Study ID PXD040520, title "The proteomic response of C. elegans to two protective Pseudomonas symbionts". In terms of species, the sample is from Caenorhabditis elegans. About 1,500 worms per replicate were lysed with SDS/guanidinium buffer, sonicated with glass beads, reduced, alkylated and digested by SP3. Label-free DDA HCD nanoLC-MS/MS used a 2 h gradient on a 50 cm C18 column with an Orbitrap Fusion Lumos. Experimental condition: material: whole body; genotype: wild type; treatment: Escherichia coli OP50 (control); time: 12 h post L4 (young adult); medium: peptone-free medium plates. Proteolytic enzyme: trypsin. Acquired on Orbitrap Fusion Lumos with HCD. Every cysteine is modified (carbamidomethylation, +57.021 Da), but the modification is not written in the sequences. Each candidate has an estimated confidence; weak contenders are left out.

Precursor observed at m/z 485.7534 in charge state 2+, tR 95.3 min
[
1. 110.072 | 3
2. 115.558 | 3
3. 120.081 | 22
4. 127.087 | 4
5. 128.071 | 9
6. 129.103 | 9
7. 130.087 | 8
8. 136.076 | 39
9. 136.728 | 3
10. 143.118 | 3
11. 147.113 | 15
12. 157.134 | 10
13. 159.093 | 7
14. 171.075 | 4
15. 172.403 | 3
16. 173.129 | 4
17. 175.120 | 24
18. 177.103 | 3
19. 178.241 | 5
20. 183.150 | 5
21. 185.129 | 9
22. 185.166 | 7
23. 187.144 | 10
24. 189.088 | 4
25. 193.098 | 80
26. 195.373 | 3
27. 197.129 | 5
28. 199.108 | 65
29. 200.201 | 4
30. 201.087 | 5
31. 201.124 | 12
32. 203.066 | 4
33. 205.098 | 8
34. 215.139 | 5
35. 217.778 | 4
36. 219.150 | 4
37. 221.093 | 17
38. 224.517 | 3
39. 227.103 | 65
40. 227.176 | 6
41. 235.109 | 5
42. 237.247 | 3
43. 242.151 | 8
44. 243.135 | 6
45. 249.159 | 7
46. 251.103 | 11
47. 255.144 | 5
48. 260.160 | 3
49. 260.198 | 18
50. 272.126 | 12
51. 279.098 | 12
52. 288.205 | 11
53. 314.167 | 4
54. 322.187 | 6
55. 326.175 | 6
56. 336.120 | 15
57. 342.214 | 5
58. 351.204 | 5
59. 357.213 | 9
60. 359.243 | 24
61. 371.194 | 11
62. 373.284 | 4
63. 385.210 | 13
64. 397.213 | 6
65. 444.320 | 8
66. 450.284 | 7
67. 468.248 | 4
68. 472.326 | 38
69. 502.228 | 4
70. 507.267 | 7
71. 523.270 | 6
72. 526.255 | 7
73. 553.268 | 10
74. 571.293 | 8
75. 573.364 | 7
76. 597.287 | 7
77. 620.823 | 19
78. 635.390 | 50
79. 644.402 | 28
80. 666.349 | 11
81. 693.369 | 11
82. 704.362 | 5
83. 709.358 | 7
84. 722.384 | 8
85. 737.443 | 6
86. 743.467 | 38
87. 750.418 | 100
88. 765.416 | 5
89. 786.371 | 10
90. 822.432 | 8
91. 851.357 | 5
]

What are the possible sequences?
1. GYDYLALR: firm, 99%

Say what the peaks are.
y6 750.42 | a2 193.10 | y5 635.39 | imm. Y 136.08 | y4 472.33 | y1 175.12 | y3 359.24 | b2 221.09 | b3 336.12 | y2 288.21 | y3-NH3 342.21

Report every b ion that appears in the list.
b2 and b3.

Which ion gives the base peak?
You are looking at y6 at m/z 750.418, which corresponds to the last 6 residues (DYLALR), charge 1+.

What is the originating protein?
Serine/threonine-protein kinase RIO2 (riok-2, Q95Q34), residues 79 to 86.

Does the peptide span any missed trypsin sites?
None.